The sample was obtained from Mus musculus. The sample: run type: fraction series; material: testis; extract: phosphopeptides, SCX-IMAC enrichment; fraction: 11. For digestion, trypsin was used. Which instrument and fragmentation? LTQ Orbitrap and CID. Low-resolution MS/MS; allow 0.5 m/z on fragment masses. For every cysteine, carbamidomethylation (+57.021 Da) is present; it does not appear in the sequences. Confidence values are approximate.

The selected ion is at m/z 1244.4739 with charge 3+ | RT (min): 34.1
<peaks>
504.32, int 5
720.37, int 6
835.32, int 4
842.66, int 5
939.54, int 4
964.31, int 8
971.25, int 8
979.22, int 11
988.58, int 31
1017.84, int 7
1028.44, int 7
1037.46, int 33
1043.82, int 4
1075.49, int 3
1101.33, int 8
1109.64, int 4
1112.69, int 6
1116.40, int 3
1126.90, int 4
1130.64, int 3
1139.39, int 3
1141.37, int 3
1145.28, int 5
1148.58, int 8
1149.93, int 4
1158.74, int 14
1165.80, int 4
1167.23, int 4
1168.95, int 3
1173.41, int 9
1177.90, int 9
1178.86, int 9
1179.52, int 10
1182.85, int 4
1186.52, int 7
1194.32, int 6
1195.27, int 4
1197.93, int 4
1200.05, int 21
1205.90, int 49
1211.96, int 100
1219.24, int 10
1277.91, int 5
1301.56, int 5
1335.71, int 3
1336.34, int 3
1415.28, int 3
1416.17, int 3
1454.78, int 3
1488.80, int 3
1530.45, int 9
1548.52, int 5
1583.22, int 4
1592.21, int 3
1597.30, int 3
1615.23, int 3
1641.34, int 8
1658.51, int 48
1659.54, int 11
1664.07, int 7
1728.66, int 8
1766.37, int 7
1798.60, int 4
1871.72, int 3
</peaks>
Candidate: TVSTQHSTESQDNDQPDYDS[Phospho]VAS[Phospho]DEDTDVETR
ID confidence: medium
Next best: TVSTQHSTESQDNDQPDY[Phospho]DSVAS[Phospho]DEDTDVETR - very low; TVSTQHSTESQDNDQPDY[Phospho]DS[Phospho]VASDEDTDVETR - very low
Too few site-determining ions to place the modification firmly.
Source protein: ARF GTPase-activating protein GIT2 (Git2, Q9JLQ2) | Residues: 374-405 | Taxon: Mus musculus
Assignments (best match): 835.32 [y_7]; 964.31 [y_8]; 988.58 [y_16^2]; 1037.46 [y_17^2]; 1101.33 [y_18^2]; 1148.58 [y_29^3]; 1177.90 [y_30^3]; 971.25 [b_9]; 1186.52 [b_11]; 1530.45 [b_14]; 1658.51 [b_15]; 1664.07 [b_29^2]; 1728.66 [b_30^2]; 1219.24 [y_11-98]; 1194.32 [b_22-98^2]; 1277.91 [b_23-98^2]; 1615.23 [b_29-98^2]; 1211.96 [precursor-98^3]; 1659.54 [b_15 iso1]